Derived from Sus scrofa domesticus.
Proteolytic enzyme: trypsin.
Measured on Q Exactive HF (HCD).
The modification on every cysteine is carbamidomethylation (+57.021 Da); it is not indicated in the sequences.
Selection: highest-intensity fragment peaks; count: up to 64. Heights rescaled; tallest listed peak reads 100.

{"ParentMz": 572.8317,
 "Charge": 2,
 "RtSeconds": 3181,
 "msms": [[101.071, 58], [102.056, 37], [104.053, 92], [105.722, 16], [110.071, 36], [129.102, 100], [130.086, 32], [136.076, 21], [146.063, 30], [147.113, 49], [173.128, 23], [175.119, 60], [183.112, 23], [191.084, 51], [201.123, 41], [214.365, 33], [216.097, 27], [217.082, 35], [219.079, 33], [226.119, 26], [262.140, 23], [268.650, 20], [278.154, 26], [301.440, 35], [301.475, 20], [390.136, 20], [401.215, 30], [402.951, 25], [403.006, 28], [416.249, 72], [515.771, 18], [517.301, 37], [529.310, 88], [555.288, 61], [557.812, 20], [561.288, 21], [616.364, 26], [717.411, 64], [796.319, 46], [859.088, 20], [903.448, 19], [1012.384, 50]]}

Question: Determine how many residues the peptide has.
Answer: Its length is 11 residues.

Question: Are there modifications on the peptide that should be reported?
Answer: Negative.

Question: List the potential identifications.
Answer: LSQVTVTPATK
Match probability: 0.99

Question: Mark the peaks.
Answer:
147.11 → y1
416.25 → y4
517.30 → y5
616.36 → y6
717.41 → y7
201.12 → b2
129.10 → y1-H2O
130.09 → y1-NH3
183.11 → b2-H2O
173.13 → a2
101.07 → imm Q